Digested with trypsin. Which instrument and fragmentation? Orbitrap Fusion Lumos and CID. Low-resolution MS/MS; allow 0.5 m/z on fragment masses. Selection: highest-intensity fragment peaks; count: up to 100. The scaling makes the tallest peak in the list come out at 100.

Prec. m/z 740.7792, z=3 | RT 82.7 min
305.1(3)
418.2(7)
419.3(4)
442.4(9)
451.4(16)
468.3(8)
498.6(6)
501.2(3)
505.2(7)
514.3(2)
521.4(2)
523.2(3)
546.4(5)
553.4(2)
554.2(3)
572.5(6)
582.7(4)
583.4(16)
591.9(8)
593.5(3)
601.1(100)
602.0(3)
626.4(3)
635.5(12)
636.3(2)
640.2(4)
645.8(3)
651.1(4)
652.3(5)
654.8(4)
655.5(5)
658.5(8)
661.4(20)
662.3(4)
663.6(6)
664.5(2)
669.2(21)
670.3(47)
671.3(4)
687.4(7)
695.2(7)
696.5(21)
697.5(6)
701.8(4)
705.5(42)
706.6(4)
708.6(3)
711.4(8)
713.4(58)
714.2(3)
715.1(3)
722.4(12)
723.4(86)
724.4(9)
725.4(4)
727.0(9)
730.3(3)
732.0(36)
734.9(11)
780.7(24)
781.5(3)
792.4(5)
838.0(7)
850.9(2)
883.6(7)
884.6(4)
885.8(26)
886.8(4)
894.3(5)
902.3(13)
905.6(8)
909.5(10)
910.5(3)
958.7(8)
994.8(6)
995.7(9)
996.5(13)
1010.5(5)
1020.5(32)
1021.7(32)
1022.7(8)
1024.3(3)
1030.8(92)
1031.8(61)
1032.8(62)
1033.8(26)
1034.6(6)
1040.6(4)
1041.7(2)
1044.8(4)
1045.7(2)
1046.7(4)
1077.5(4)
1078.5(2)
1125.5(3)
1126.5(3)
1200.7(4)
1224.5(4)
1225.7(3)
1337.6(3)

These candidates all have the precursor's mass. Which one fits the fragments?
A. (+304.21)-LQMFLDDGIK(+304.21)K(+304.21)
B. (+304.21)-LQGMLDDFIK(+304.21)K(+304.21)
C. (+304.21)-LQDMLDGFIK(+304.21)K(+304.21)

C fits best.

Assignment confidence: 99%
Peaks accounted for: 451.4 (y1); 883.6 (y2); 442.4 (y2++); 996.5 (y3); 1200.7 (y5); 601.1 (y5++); 658.5 (y6++); 715.1 (y7++); 780.7 (y8++); 838.0 (y9++); 902.3 (y10++); 418.2 (b1); 546.4 (b2); 661.4 (b3); 792.4 (b4); 905.6 (b5); 1020.5 (b6); 1077.5 (b7); 1224.5 (b8); 1337.6 (b9); 669.2 (b9++); 885.8 (b10++); 734.9 (precursor-H2O+++); 662.3 (b3 isotope); 884.6 (y2 isotope); 1078.5 (b7 isotope); 1225.7 (b8 isotope)